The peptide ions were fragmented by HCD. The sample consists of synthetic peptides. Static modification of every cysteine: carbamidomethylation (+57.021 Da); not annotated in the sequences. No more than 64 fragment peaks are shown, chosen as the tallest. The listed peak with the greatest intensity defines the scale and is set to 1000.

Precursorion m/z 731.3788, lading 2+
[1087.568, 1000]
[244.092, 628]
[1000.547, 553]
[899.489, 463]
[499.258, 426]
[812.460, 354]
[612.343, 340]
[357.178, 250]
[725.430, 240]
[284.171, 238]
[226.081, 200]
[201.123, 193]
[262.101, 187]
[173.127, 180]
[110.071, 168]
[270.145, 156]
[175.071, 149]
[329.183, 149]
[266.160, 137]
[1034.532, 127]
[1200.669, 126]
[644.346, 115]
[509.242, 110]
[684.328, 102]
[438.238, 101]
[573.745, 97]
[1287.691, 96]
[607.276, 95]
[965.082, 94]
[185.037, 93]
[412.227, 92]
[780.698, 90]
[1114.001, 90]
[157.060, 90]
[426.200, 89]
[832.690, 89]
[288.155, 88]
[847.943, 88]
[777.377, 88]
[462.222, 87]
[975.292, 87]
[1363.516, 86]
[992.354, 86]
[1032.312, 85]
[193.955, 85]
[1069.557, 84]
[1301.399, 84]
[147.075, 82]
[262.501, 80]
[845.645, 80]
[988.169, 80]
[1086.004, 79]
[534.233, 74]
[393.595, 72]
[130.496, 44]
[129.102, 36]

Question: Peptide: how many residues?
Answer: 14 amino acid residues.

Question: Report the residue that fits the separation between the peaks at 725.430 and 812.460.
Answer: They sit 87.030 apart, and that matches serine (S) (residue mass 87.032).

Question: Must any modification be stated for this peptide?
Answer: No modification to report.

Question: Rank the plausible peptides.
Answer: {"SSSLSTSSILSQHK": "99%"}

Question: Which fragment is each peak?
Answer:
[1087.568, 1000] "y(10)"
[244.092, 628] "b(3)-H2O"
[1000.547, 553] "y(9)"
[899.489, 463] "y(8)"
[499.258, 426] "y(4)"
[812.460, 354] "y(7)"
[612.343, 340] "y(5)"
[357.178, 250] "b(4)-H2O"
[725.430, 240] "y(6)"
[284.171, 238] "y(2)"
[226.081, 200] "none"
[201.123, 193] "SL internal"
[262.101, 187] "b(3)"
[173.127, 180] "SL-CO internal"
[110.071, 168] "imm H"
[270.145, 156] "SSL-H2O internal"
[175.071, 149] "b(2)"
[329.183, 149] "LSQ internal"
[266.160, 137] "y(2)-H2O"
[1034.532, 127] "none"
[1200.669, 126] "y(11)"
[644.346, 115] "y(12)++"
[509.242, 110] "none"
[684.328, 102] "none"
[438.238, 101] "none"
[573.745, 97] "none"
[1287.691, 96] "y(12)"
[607.276, 95] "none"
[965.082, 94] "none"
[185.037, 93] "none"
[412.227, 92] "y(3)"
[780.698, 90] "none"
[1114.001, 90] "none"
[157.060, 90] "b(2)-H2O"
[426.200, 89] "none"
[832.690, 89] "none"
[288.155, 88] "SSL internal"
[847.943, 88] "none"
[777.377, 88] "none"
[462.222, 87] "b(5)"
[975.292, 87] "none"
[1363.516, 86] "none"
[992.354, 86] "none"
[1032.312, 85] "none"
[193.955, 85] "none"
[1069.557, 84] "y(10)-H2O"
[1301.399, 84] "none"
[147.075, 82] "a(2)"
[262.501, 80] "none"
[845.645, 80] "none"
[988.169, 80] "none"
[1086.004, 79] "none"
[534.233, 74] "none"
[393.595, 72] "none"
[130.496, 44] "none"
[129.102, 36] "y(1)-H2O"

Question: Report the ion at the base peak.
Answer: m/z 1087.568 is labelled y(10), which refers to the last 10 residues (STSSILSQHK), charge 1+.

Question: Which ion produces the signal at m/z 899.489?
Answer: You are looking at y(8) at m/z 899.489, which corresponds to the last 8 residues (SSILSQHK), charge 1+.

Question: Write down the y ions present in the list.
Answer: y2, y3, y4, y5, y6, y7, y8, y9, y10, y11 and y12.